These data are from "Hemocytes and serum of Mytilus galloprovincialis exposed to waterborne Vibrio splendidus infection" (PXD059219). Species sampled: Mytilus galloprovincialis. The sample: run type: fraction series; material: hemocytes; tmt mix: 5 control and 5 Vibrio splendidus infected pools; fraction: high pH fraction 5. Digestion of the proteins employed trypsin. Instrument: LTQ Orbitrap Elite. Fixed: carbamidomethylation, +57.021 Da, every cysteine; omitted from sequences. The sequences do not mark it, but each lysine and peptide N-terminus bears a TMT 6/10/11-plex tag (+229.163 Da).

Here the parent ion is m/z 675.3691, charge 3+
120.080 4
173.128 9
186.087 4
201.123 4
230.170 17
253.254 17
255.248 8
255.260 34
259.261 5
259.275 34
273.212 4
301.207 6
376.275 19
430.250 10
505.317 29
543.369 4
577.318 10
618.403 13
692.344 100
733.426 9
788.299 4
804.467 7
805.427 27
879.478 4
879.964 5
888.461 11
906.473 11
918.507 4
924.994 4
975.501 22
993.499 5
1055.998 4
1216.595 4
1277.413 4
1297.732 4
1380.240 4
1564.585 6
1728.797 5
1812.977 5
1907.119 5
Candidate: AEFDLTSLNADLEK
Est. probability: 99%
Formula: C84[13C]8H148N18[15N]2O30 | Theoretical neutral mass: 2023.0879 Da | Precursor mass error: -1.2 ppm | Bond coverage: 13 of 13 | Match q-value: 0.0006 | Measured neutral mass: 2023.085 Da
Peak identities:
120.080 4 immonium F
173.128 9 int. SL-CO
186.087 4 int. NA
201.123 4 int. SL
230.170 17 whole tag
253.254 17 ?
255.248 8 ?
255.260 34 ?
259.261 5 ?
259.275 34 ?
273.212 4 a1
301.207 6 b1
376.275 19 y1
430.250 10 b2
505.317 29 y2
543.369 4 ?
577.318 10 b3
618.403 13 y3
692.344 100 b4
733.426 9 y4
788.299 4 ?
804.467 7 y5
805.427 27 b5
879.478 4 ?
879.964 5 ?
888.461 11 b6-H2O
906.473 11 b6
918.507 4 y6
924.994 4 ?
975.501 22 b7-H2O
993.499 5 b7
1055.998 4 ?
1216.595 4 ?
1277.413 4 ?
1297.732 4 ?
1380.240 4 ?
1564.585 6 ?
1728.797 5 ?
1812.977 5 ?
1907.119 5 ?